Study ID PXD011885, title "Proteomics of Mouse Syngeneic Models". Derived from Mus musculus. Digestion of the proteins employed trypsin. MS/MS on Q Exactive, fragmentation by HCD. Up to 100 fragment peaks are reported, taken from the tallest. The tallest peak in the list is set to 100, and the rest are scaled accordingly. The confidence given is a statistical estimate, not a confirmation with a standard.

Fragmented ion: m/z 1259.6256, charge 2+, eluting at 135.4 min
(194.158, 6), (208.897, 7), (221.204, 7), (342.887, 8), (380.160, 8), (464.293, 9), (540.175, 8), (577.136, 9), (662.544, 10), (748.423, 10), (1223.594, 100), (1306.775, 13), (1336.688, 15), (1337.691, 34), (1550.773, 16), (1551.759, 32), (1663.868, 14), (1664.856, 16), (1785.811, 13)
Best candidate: FLTDQSYIDVLPEFQDSYPIK
Certainty: possible
Neutral mass: 2517.237 Da
Annotation: {"1223.594": "y10", "1550.773": "y13", "1336.688": "y11", "1663.868": "y14"}